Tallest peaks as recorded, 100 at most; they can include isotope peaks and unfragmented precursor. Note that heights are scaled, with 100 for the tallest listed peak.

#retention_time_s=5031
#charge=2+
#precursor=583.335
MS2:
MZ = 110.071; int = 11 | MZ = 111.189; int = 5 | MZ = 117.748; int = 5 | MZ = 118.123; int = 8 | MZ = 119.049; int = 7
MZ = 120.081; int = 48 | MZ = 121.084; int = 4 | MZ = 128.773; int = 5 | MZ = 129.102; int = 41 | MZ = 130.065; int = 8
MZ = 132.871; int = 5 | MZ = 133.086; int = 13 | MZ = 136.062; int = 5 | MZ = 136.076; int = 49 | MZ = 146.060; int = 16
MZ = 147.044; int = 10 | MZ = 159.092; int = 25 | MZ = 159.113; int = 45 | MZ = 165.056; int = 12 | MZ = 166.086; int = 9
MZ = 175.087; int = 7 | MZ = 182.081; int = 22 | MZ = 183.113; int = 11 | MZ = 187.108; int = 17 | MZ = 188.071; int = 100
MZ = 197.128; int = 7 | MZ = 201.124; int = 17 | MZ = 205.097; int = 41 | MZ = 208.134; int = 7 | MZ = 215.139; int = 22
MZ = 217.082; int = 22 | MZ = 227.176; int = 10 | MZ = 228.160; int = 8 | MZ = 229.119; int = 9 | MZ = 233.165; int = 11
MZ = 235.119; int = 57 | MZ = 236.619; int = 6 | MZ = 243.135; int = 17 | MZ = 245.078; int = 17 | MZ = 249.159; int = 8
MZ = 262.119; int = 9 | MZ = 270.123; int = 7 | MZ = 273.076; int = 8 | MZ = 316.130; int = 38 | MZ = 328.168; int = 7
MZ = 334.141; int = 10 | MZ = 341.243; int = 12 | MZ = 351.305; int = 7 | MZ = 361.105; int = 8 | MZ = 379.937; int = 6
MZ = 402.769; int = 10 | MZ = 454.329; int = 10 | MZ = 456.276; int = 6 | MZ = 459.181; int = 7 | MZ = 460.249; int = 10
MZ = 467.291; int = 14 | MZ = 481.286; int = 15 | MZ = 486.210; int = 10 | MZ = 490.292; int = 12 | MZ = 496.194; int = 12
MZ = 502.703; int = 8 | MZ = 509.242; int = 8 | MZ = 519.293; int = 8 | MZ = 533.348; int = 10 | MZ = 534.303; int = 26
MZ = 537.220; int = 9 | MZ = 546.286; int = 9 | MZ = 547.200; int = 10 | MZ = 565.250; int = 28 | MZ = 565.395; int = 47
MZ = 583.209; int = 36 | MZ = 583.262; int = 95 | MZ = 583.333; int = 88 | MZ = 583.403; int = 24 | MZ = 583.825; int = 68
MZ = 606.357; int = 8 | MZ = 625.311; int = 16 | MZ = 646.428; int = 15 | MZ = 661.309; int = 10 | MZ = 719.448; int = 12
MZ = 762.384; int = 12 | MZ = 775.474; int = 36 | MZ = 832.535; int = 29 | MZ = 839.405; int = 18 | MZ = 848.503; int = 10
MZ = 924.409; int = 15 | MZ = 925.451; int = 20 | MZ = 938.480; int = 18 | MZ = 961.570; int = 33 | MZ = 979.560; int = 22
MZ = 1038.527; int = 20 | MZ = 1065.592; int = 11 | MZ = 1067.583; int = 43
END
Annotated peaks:
* 583.333 = parent^2+
* 136.076 = imm. Y
* 159.113 = a2
* 205.097 = y1
* 316.130 = y2-18
* 961.570 = b8
* 832.535 = b7
* 159.092 = imm. W
* 979.560 = y7
* 187.108 = b2
* 481.286 = b8^2+
* 490.292 = y7^2+
* 719.448 = b6
* 334.141 = y2
* 533.348 = internal-KKYI
* 606.357 = b5
Best candidate: SVKKYILEW (prob. 0.99)
Mods: none
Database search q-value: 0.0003
Source protein: Interleukin-6 receptor subunit beta (IL6ST, P40189)
Residues: 449-457
Stretches of unproven order: S1-V2, K3-Y5

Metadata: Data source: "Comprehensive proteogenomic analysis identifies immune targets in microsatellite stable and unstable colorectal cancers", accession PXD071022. The sample material stems from Homo sapiens. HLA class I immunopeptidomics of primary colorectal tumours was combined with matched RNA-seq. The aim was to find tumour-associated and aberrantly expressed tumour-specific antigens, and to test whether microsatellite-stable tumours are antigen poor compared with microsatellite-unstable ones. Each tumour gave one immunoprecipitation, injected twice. Experimental condition: material: primary tumor tissue (large intestine); clinical group: colorectal adenocarcinoma; extract: HLA class I peptides (W6/32 immunoprecipitation). There was no protease digestion in this experiment. Instrument | Orbitrap Ascend.